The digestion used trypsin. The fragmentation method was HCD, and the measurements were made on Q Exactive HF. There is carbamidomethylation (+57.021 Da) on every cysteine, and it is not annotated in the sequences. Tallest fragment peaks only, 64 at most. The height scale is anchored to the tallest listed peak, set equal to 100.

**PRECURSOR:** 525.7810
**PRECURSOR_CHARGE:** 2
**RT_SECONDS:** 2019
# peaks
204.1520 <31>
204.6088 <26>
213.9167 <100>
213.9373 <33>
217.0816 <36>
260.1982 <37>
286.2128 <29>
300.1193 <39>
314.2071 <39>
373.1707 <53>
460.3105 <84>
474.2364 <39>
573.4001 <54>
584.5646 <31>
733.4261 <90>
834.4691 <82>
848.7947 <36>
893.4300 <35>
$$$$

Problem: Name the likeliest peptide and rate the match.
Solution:
  DTTCIK[+72.0211]LK - 0.90

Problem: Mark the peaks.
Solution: {"733.4261": "y5", "460.3105": "y3", "834.4691": "y6", "573.4001": "y4", "314.2071": "IK[+72.0211] internal", "300.1193": "b3-18", "474.2364": "CIK[+72.0211] internal", "260.1982": "y2", "217.0816": "b2", "286.2128": "IK[+72.0211]-28 internal"}

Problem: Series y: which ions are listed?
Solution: y2, y3, y4, y5 and y6.

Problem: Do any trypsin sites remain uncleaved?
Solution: Zero missed sites.

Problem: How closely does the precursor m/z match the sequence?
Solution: The calculated value is m/z 525.7786, and the resulting error is +4.5 ppm.